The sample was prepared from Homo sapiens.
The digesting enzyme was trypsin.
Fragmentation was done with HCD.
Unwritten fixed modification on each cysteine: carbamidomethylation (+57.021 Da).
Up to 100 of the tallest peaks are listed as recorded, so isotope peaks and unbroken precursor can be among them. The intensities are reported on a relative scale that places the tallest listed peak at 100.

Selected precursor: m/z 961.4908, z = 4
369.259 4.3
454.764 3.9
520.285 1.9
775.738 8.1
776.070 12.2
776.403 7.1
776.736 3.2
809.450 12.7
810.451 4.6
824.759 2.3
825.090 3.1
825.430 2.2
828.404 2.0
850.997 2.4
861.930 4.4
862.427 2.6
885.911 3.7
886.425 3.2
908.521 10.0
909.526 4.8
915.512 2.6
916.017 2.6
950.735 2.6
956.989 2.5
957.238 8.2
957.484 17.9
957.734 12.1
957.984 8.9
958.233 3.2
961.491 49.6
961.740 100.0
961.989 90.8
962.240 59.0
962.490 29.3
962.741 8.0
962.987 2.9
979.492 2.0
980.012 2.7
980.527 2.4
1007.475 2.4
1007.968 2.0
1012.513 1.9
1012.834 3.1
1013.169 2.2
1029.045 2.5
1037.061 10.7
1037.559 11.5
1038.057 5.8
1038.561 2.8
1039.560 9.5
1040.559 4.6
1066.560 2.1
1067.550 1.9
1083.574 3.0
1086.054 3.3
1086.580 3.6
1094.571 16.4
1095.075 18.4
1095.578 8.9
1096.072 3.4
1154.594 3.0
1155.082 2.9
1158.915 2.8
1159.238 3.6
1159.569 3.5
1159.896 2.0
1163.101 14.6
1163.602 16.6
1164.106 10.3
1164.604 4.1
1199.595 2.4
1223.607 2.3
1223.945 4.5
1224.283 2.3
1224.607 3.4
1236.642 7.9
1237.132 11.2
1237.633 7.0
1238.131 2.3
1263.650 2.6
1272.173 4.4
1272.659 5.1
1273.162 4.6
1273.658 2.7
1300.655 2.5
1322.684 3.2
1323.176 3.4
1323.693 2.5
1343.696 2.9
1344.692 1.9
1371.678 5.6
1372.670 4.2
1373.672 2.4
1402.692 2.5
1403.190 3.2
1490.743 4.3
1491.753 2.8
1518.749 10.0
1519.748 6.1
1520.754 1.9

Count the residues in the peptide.
It has 31 residues.

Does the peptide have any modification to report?
None to report.

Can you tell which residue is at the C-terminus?
It is arginine (R).

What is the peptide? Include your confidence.
LVRPEVDVMCTAFHDNEETFLKKYLYEIARR
How sure: very high
Also possible: none close

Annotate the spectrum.
961.740 = prec^4+ 13C | 961.989 = prec^4+ 13C2 | 962.240 = prec^4+ 13C3 | 961.491 = prec^4+ | 1095.075 = y17^2+ 13C | 957.484 = prec-NH3^4+ 13C | 1163.602 = y18^2+ 13C | 1094.571 = y17^2+ | 1163.101 = y18^2+ | 809.450 = b7 | 776.070 = y18^3+ 13C | 957.734 = prec-NH3^4+ 13C2 | 1037.559 = y16^2+ 13C | 1037.061 = y16^2+ | 1164.106 = y18^2+ 13C2 | 1518.749 = b13 | 908.521 = b8 | 1039.560 = b9 | 957.984 = prec-NH3^4+ 13C3 | 1095.578 = y17^2+ 13C2 | 957.238 = prec-NH3^4+ | 775.738 = y18^3+ | 1236.642 = y19^2+ | 776.403 = y18^3+ 13C2 | 1519.748 = b13 13C | 1038.057 = y16^2+ 13C2 | 1371.678 = b12 | 909.526 = b8 13C | 1040.559 = b9 13C | 810.451 = b7 13C | 1223.945 = b30^3+ 13C | 1272.173 = y20^2+ | 1490.743 = a13 | 369.259 = b3 | 1372.670 = b12 13C | 1164.604 = y18^2+ 13C3 | 454.764 = b8^2+ | 885.911 = b15^2+ | 1323.176 = y21^2+ 13C | 1096.072 = y17^2+ 13C3 | 1086.054 = y17-NH3^2+ | 776.736 = y18^3+ 13C3 | 1322.684 = y21^2+ | 1403.190 = y22^2+ 13C | 825.090 = y19^3+ 13C | 1012.834 = b25^3+ | 1154.594 = y18-NH3^2+ | 1083.574 = y8 | 1158.915 = y28^3+ | 1491.753 = a13 13C | 1038.561 = y16^2+ 13C3 | 1263.650 = y20-NH3^2+ | 916.017 = y14^2+ 13C | 915.512 = y14^2+ | 1300.655 = b11 | 1402.692 = y22^2+ | 956.989 = prec-H2O^4+ | 850.997 = y13^2+ | 1199.595 = b10 | 1373.672 = b12 13C2 | 1007.475 = b17^2+ | 824.759 = y19^3+ | 1224.283 = b30^3+ 13C2 | 1223.607 = b30^3+ | 825.430 = y19^3+ 13C2 | 1013.169 = b25^3+ 13C | 1066.560 = y8-NH3 | 1007.968 = b17^2+ 13C | 828.404 = b14^2+ | 1520.754 = b13 13C2 | 520.285 = b9^2+

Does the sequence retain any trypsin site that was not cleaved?
After K22, K23 and R30; 3 in total.

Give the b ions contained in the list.
b3, b7, b8, b9, b10, b11, b12, b13, b14, b15, b17, b25 and b30.

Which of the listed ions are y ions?
y8, y13, y14, y16, y17, y18, y19, y20, y21, y22 and y28.